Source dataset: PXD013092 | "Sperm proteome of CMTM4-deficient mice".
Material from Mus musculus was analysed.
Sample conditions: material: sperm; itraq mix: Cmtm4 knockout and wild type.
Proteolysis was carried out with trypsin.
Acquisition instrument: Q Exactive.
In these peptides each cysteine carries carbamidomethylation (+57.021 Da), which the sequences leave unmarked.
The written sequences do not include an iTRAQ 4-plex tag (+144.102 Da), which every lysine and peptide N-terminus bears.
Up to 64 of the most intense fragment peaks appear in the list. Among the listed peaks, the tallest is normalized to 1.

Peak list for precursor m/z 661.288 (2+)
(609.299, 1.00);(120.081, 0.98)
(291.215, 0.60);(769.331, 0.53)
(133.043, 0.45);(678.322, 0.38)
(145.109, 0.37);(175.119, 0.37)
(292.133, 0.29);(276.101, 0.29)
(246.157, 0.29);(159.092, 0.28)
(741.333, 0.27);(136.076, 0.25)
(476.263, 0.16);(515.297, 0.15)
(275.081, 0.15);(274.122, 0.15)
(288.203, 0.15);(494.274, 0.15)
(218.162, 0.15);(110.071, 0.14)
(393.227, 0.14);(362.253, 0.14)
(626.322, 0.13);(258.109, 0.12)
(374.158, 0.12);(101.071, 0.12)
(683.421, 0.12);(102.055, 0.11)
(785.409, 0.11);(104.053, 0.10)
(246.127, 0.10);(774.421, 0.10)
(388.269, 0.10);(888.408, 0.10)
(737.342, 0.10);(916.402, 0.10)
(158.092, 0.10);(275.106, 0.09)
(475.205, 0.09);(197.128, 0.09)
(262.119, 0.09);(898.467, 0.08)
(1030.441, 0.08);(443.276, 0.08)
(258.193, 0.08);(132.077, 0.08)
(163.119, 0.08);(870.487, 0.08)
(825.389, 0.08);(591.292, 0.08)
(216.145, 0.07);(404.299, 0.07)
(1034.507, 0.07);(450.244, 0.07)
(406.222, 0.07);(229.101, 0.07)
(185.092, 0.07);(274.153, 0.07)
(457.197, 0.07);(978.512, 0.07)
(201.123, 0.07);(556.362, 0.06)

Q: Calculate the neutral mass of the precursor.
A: That works out to 1320.561 Da: (m/z − 1.00728) × 2.

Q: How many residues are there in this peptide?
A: Residue count: 9.

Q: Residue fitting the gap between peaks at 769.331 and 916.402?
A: The observed gap, 147.071, agrees with the residue mass of phenylalanine (F), 147.068.

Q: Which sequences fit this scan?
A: TFTDCFNCL (99%)

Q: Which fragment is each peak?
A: y(2) at 292.133, b(1) at 246.157, b(2) at 393.227, b(3) at 494.274, b(4) at 609.299, b(5) at 769.331, b(6) at 916.402, b(7) at 1030.441, y(2)-H2O at 274.122, b(3)-H2O at 476.263, b(4)-H2O at 591.292, a(1) at 218.162, a(5) at 741.333, a(6) at 888.408, Imm-F at 120.081, Imm-C(cam) at 133.043, tag ion at 145.109